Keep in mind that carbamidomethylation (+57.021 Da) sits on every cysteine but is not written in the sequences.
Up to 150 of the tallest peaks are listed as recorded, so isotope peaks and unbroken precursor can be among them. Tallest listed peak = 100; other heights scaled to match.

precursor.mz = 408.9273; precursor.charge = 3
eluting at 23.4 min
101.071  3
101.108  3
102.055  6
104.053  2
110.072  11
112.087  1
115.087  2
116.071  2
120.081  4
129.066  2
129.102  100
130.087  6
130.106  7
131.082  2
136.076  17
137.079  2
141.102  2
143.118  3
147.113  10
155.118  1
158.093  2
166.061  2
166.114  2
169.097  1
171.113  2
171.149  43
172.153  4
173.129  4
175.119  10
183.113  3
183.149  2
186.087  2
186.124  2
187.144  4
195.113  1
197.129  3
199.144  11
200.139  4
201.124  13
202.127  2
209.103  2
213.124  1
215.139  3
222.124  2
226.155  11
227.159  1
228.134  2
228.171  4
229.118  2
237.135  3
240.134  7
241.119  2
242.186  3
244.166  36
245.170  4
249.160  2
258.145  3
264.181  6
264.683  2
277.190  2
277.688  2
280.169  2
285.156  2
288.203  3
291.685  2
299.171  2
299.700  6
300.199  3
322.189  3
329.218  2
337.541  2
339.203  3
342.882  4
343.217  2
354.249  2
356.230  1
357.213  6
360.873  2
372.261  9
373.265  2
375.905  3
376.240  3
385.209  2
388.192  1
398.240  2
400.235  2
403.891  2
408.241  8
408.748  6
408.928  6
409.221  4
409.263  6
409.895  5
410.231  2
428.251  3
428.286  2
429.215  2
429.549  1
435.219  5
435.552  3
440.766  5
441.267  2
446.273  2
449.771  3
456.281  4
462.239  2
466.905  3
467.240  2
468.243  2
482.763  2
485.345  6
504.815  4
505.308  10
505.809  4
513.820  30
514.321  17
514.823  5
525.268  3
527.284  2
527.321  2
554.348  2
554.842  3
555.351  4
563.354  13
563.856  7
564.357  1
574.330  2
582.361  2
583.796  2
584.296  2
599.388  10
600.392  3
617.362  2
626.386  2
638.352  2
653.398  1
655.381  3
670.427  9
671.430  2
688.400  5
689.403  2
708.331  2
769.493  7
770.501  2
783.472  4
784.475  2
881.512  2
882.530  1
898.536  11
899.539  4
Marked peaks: 147.11 -> y1 +K | 244.17 -> y2 +P | 372.26 -> y3 +K | 485.35 -> y4 +L | 599.39 -> y5 +N | 670.43 -> y6 +A | 769.49 -> y7 +V | 898.54 -> y8 +E | 449.77 -> y8(2+) | 513.82 -> y9(2+) +K | 342.88 -> y9(3+) | 563.35 -> y10(2+) +V | 375.91 -> y10(3+) | 199.14 -> b2 +VV | 456.28 -> b4 +KE | 555.35 -> b5 +V | 626.39 -> b6 +A | 129.10 -> y1-H2O | 130.09 -> y1-NH3 | 226.16 -> y2-H2O | 354.25 -> y3-H2O | 582.36 -> y5-NH3 | 291.69 -> y5-NH3(2+) | 653.40 -> y6-NH3 | 881.51 -> y8-NH3 | 440.77 -> y8-H2O(2+) | 504.82 -> y9-H2O(2+) | 505.31 -> y9-NH3(2+) | 554.35 -> y10-H2O(2+) | 554.84 -> y10-NH3(2+) | 155.12 -> b3-H2O(2+) | 171.15 -> a2 | 428.29 -> a4 | 408.93 -> precursor(3+) | 143.12 -> int. VA-CO | 158.09 -> int. AN-CO | 171.11 -> int. VA | 186.09 -> int. AN | 200.14 -> int. NL-CO | 201.12 -> int. EV-CO | 228.13 -> int. NL | 228.17 -> int. VK | 229.12 -> int. EV | 240.13 -> int. KE-H2O | 242.19 -> int. LK | 258.15 -> int. KE | 285.16 -> int. VAN | 299.17 -> int. ANL | 339.20 -> int. VKE-H2O | 356.23 -> int. NLK | 357.21 -> int. VKE | 398.24 -> int. VANL | 428.25 -> int. KEVA | 101.11 -> immonium K | 102.06 -> immonium E | 130.11 -> y1-H2O iso1 | 172.15 -> a2 iso1 | 202.13 -> int. EV-CO iso1 | 227.16 -> y2-H2O iso1 | 245.17 -> y2 iso1 | 343.22 -> y9(3+) iso1 | 373.27 -> y3 iso1 | 376.24 -> y10(3+) iso1 | 409.26 -> precursor(3+) iso1 | 441.27 -> y8-H2O(2+) iso1 | 505.81 -> y9-NH3(2+) iso1 | 514.32 -> y9(2+) iso1 | 514.82 -> y9(2+) iso2 | 563.86 -> y10(2+) iso1 | 564.36 -> y10(2+) iso2 | 600.39 -> y5 iso1 | 671.43 -> y6 iso1 | 770.50 -> y7 iso1 | 899.54 -> y8 iso1
Best candidate: VVKEVANLKPK
Certainty: firm, 99%
Mods: none
Formula: C56H101N15O15
Precursor error: -0.1 ppm
Backbone bonds with an ion: 10 of 10
Taxon: Homo sapiens
Measured neutral mass: 1223.760 Da

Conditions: The origin of the sample is Homo sapiens. Sample conditions: strain: K562; material: nuclear fraction; extract: total protein; method: nanoLC-MS/MS Q Exactive Plus, data-dependent. Digest: trypsin. The fragments were produced by HCD.